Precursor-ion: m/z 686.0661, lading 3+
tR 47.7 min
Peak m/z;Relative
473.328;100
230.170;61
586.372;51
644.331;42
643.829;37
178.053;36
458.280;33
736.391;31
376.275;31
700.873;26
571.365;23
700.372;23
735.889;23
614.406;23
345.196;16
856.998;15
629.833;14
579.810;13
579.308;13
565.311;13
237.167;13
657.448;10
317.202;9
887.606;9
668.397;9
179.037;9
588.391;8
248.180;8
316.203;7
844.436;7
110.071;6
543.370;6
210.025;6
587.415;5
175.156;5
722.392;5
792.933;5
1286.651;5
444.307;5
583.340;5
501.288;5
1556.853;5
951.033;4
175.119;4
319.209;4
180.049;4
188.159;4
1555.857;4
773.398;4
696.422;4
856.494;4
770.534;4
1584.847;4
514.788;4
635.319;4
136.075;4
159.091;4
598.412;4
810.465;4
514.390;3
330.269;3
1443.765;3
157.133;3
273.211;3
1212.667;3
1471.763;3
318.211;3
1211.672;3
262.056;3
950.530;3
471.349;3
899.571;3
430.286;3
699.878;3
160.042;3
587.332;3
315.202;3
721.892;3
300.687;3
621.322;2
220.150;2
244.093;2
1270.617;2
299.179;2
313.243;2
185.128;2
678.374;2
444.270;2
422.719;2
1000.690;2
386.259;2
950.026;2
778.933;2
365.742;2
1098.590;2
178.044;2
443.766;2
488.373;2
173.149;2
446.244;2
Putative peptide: [TMT6plex]-DVRINSNEELALPK[TMT6plex]
Probability: 0.99
Modifications: a TMT 6/10/11-plex tag on the N-terminus and a TMT 6/10/11-plex tag on K14 | Calculated monoisotopic mass: 2055.1730 Da | Mass error: +1.7 ppm | Matched intensity: 52% | Bonds covered: 9 of 13 | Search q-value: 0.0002 | Stretches of unproven order: V2-R3, I4-N7
Assignments:
ion	m/z
y2	473.328
intact tag	230.170
b9^2 isotope	644.331
b9^2	643.829
b11^2 isotope	736.391
y1	376.275
b10^2 isotope	700.873
b10^2	700.372
b11^2	735.889
b1	345.196
b8^2 isotope	579.810
b8^2	579.308
y2^2	237.167
y4	657.448
a1	317.202
b9	1286.651
b3-NH3	583.340
b4-NH3	696.422
y13^2	856.494
y5	770.534
b7^2	514.788
b9-NH3^2	635.319
b5-NH3	810.465
y9-NH3	1212.667
y9-H2O	1211.672
y6	899.571
b3^2	300.687

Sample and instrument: The digestion used trypsin.